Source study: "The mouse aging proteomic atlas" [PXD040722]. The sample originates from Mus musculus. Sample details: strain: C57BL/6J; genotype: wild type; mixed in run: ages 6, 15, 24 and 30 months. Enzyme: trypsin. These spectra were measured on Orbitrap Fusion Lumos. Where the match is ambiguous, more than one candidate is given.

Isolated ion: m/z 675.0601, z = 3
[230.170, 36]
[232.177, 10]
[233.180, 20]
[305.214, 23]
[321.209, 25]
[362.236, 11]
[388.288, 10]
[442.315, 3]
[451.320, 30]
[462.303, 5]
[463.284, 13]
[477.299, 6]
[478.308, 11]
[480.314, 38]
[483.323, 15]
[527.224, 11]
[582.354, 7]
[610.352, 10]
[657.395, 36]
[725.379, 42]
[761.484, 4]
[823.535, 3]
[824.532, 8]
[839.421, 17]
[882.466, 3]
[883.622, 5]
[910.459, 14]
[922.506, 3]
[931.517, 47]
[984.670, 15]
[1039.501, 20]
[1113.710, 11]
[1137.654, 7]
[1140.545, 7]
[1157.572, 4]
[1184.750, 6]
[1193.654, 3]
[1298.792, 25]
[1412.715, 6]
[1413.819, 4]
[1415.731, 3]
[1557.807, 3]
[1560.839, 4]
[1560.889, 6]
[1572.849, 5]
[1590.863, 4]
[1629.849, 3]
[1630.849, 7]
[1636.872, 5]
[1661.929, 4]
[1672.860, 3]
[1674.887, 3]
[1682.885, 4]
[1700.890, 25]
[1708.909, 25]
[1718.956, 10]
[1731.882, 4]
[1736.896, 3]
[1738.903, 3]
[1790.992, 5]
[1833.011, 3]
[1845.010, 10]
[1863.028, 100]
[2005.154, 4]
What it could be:
1. [+304.2071]-GTFDNAETK[+304.2071]K[+304.2071] | confident, 99%
Molecular formula: C71[13C]21H150N16[15N]6O27
Precursor mass error: +0.9 ppm
Cleavages seen: 9 of 9
Neutral mass: 2022.158 Da
Assigned peaks: 305.214: whole tag | 362.236: b1 | 442.315: y2++ | 451.320: y1 | 463.284: b2 | 582.354: a3 | 610.352: b3 | 725.379: b4 | 839.421: b5 | 882.466: a6 | 883.622: y2 | 910.459: b6 | 984.670: y3 | 1039.501: b7 | 1113.710: y4 | 1140.545: b8 | 1184.750: y5 | 1298.792: y6 | 1413.819: y7 | 1560.889: y8 | 1572.849: b9 | 1661.929: y9